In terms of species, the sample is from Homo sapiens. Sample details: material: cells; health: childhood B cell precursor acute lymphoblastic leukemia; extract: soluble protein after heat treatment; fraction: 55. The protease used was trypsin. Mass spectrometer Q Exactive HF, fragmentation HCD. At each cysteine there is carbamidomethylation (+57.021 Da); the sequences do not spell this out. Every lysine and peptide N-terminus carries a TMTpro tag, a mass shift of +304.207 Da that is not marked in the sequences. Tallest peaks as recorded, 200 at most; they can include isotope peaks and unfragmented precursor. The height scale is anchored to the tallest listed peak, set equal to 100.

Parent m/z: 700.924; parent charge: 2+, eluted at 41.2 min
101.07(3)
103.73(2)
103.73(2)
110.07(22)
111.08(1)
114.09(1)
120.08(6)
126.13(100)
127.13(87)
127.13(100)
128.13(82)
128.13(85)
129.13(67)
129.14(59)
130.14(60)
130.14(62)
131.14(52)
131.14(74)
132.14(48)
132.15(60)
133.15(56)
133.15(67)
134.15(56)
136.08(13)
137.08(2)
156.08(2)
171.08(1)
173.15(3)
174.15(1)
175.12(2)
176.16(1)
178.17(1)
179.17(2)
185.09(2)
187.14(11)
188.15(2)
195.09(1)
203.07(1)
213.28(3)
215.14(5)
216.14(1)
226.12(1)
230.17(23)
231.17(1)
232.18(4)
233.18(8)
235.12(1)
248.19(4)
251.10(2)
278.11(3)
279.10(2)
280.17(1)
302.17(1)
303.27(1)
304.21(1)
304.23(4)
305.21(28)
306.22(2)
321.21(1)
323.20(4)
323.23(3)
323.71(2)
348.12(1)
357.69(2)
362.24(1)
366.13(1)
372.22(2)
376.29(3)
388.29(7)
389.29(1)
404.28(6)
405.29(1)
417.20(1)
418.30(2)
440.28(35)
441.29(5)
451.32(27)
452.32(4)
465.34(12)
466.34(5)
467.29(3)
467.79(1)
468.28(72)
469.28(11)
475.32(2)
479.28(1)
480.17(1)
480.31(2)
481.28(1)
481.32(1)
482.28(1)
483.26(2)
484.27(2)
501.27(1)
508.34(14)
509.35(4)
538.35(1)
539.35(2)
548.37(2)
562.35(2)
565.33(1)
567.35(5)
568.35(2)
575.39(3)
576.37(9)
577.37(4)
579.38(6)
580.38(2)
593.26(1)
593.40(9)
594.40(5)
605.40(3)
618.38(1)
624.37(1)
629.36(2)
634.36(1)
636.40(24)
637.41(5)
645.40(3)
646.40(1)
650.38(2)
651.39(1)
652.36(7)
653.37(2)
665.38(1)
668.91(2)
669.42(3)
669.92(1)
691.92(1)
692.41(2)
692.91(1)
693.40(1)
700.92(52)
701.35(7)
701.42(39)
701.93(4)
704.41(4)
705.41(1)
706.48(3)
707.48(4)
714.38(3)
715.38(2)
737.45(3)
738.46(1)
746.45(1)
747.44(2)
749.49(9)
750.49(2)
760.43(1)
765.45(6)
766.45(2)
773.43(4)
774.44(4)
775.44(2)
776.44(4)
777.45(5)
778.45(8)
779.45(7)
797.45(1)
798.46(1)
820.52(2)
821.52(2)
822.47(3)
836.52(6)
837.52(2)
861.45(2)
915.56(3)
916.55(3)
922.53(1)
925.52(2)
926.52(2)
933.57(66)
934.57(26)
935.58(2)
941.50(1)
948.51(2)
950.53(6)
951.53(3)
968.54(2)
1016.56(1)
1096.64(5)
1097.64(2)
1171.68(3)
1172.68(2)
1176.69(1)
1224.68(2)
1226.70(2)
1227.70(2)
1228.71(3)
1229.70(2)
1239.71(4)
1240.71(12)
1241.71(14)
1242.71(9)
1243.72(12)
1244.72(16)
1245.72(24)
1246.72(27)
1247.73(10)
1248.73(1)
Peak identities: Q immonium at 101.07, reporter ion at 126.13, reporter ion at 127.13, reporter ion at 127.13, reporter ion at 128.13, reporter ion at 128.13, reporter ion at 129.13, reporter ion at 129.14, reporter ion at 130.14, reporter ion at 130.14, reporter ion at 131.14, reporter ion at 131.14, reporter ion at 132.14, reporter ion at 132.15, reporter ion at 133.15, reporter ion at 133.15, reporter ion at 134.15, Y immonium at 136.08, Y immonium iso1 at 137.08, internal PS at 185.09, whole tag at 305.21, whole tag iso1 at 306.22, a1 at 440.28, a1 iso1 at 441.29, y1 at 451.32, y1 iso1 at 452.32, y6^2+ at 467.29, y6^2+ iso1 at 467.79, b1 at 468.28, b1 iso1 at 469.28, internal PSLGQ at 483.26, y2-NH3 at 562.35, b2 at 565.33, y2 at 579.38, y2 iso1 at 580.38, a3 at 624.37, b3-H2O at 634.36, y3 at 636.40, y3 iso1 at 637.41, b3 at 652.36, b3 iso1 at 653.37, parent-H2O^2+ at 691.92, parent-NH3^2+ at 692.41, parent-NH3^2+ iso1 at 692.91, parent^2+ at 700.92, parent^2+ iso1 at 701.42, parent^2+ iso2 at 701.93, a4 at 737.45, a4 iso1 at 738.46, b4-H2O at 747.44, y4 at 749.49, y4 iso1 at 750.49, b4 at 765.45, b4 iso1 at 766.45, b5 at 822.47, y5 at 836.52, y5 iso1 at 837.52, y6-H2O at 915.56, y6-NH3 at 916.55, a6 at 922.53, y6 at 933.57, y6 iso1 at 934.57, y6 iso2 at 935.58, b6 at 950.53, b6 iso1 at 951.53
Suggested sequence: YPSLGQK - 0.99
Formula: C52[13C]14H107N11[15N]4O17
Calculated mass: 1399.8320 Da
From protein: Alpha-endosulfine (ENSA, O43768)
Location: 41-47
Species: Homo sapiens
Precursor neutral mass: 1399.833 Da
Order not shown by the fragments: none